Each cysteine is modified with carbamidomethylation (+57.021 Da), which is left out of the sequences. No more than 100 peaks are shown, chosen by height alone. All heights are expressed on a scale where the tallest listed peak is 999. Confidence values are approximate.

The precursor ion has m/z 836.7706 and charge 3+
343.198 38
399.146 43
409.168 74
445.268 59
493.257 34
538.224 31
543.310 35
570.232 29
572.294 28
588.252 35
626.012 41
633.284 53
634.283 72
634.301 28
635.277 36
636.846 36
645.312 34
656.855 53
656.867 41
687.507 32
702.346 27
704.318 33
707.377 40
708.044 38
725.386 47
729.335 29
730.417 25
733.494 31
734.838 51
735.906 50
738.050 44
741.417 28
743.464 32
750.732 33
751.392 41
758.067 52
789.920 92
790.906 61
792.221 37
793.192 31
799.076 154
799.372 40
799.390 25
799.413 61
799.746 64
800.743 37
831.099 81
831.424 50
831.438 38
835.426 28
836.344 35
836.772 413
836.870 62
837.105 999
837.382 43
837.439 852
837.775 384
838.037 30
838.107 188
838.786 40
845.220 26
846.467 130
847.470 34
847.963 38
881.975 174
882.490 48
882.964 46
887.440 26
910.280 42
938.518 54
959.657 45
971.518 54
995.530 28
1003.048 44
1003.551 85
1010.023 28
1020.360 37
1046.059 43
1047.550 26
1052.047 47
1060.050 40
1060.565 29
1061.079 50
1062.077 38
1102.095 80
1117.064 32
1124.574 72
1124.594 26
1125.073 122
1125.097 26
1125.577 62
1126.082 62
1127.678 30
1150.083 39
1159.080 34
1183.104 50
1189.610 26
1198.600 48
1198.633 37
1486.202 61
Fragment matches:
b5	633.284
y11++	656.867
y12++	725.386
b6-NH3	729.335
y13++	789.920
b13++	790.906
y20+++	799.076
b7-H2O	799.390
y20+++ isotope	799.413
y20+++ 2nd isotope	799.746
parent-NH3+++	831.099
parent-NH3+++ isotope	831.438
parent+++	836.772
parent+++ isotope	837.105
parent+++ 2nd isotope	837.439
parent+++ 3rd isotope	837.775
y14++	846.467
y15++	881.975
y16++	938.518
y18++	1060.050
y19++	1124.594
y19++ isotope	1125.097
y20-NH3++	1189.610
Likeliest peptide: LFEDQLALEHLDRPQLVALCK (90%)
Mods: only the fixed ones
Elemental formula: C112H182N30O33S
Calculated monoisotopic mass: 2507.3206 Da
Explained intensity: 53%
Bonds covered: 10 of 20
Measured neutral mass: 2507.290 Da
Residues the ladder does not order: D4-Q5, L11-R13, P14-K21

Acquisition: Recorded for this sample: organism: Macaca fascicularis; material: sperm. Proteolytic enzyme: trypsin. Which instrument? timsTOF Pro.